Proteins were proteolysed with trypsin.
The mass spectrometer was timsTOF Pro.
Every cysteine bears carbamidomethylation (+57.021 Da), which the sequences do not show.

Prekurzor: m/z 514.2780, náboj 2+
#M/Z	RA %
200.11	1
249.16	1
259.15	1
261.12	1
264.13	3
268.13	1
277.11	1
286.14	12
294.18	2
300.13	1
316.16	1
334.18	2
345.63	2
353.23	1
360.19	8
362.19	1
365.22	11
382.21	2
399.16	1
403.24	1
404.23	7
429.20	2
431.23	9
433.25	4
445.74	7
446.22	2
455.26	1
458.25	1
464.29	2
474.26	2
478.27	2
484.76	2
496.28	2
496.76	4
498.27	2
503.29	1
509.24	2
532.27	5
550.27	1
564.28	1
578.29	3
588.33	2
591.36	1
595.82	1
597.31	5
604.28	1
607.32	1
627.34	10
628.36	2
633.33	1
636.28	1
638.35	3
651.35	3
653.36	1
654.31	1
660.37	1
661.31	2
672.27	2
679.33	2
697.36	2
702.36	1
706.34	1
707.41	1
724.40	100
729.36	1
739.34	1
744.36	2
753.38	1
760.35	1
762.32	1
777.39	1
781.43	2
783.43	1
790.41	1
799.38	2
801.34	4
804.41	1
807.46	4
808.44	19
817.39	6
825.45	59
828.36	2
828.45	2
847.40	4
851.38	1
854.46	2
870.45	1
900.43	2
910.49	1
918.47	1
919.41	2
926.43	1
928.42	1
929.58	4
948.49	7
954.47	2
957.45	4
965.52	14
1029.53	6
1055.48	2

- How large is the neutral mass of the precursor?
  A neutral mass of 1026.541 Da follows from (m/z − 1.00728) × 2.

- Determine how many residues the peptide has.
  It contains 9 residues.

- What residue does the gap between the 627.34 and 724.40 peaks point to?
  For a gap of 97.06, the match is proline (P), with residue mass 97.05.

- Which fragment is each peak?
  [(294.18, "y2 +FK"), (365.22, "y3 +A"), (464.29, "y4 +V"), (627.34, "y5 +Y"), (724.40, "y6 +P"), (825.45, "y7 +T"), (404.23, "y7-H2O 2+"), (286.14, "b3-H2O"), (431.23, "internal PYVA")]

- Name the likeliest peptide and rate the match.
  TTTPYVAFK
Confidence: 99%

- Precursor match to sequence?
  The calculated value is m/z 514.2766, and the resulting error is +2.8 ppm.

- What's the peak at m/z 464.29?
  The peak at m/z 464.29 is the ion y4, which here means the last 4 residues (VAFK), charge 1+.

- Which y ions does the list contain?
  y2, y3, y4, y5, y6 and y7.

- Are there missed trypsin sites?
  None present.